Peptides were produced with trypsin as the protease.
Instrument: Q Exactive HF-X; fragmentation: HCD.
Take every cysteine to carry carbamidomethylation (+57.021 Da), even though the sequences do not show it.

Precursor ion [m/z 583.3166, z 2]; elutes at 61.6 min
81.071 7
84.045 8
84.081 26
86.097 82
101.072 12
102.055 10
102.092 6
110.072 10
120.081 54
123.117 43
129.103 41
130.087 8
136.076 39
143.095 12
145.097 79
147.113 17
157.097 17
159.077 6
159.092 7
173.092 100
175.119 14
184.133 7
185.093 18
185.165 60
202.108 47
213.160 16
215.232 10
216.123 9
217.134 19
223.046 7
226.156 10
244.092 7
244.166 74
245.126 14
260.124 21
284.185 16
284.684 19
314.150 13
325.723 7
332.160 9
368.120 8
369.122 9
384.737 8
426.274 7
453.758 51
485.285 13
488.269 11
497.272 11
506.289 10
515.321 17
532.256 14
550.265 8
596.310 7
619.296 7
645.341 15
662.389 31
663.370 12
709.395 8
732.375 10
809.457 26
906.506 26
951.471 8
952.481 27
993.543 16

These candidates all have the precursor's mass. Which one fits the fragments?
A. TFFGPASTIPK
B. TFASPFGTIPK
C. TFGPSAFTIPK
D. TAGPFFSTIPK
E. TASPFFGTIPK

E, namely TASPFFGTIPK. Matched b and y ions stand at 3 for A, 4 for B, 2 for C, 5 for D and 11 for E.

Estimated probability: 99%
Explained peaks:
84.081: K-NH3 immonium
86.097: L/I immonium
120.081: F immonium
129.103: y1-H2O+
130.087: y1-NH3+
145.097: a2+
147.113: y1+
157.097: internal SP-CO
159.077: internal AS
173.092: b2+
185.093: internal SP
226.156: y2-H2O+
244.166: y2+
260.124: b3+
314.150: internal SPF-H2O
332.160: internal SPF
453.758: y8++
488.269: y9-H2O++
497.272: y9++
515.321: y5+
550.265: internal PFFGT
662.389: y6+
809.457: y7+
906.506: y8+
993.543: y9+